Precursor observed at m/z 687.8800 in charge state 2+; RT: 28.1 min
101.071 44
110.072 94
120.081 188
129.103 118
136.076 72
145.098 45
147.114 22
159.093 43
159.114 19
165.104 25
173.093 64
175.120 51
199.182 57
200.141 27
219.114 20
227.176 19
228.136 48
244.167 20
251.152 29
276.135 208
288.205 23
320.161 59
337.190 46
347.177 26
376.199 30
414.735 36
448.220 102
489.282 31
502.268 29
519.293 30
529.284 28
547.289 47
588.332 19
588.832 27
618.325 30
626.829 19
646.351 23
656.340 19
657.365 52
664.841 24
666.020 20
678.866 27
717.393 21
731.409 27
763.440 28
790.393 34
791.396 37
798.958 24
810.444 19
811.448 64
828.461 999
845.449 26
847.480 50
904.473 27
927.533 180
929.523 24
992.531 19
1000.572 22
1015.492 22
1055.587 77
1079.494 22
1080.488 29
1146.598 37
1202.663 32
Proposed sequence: TAFQVPIEISNR, firm
Chemical formula: C61H99N17O19
Bonds covered: 9 of 11
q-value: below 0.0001
Measured neutral mass: 1373.745 Da
Matched peaks: {"828.461": "y7", "276.135": "FQ internal", "120.081": "immonium F", "927.533": "y8", "448.220": "b4", "1055.587": "y9", "173.093": "b2", "320.161": "b3", "175.120": "y1", "228.136": "QV internal", "547.289": "b5", "145.098": "a2", "101.071": "immonium Q", "414.735": "y7++", "1202.663": "y10", "489.282": "y4", "376.199": "y3", "618.325": "y5", "519.293": "y9-H2O++", "529.284": "b5-H2O", "200.141": "QV-CO internal", "731.409": "y6", "678.866": "precursor-H2O++", "219.114": "AF internal", "810.444": "y7-H2O"}

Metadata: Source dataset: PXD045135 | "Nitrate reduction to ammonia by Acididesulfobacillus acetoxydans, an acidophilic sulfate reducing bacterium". Derived from Acididesulfobacillus acetoxydans. Cells sonicated, proteins reduced, alkylated, captured by protein aggregation capture, trypsin digested, C8 cleanup; nanoLC EASY-nLC1000 C18 50 min gradient, Orbitrap Exploris 480 DDA, MaxQuant LFQ. Recorded for this sample: strain: DSM 29876; material: cells; medium: anoxic basal medium with glycerol and yeast extract; time: mid-exponential phase; treatment: nitrate as electron acceptor (20 mM nitrate). Protease for the digest: trypsin. Instrument: Orbitrap Exploris 480 (fragmentation by HCD).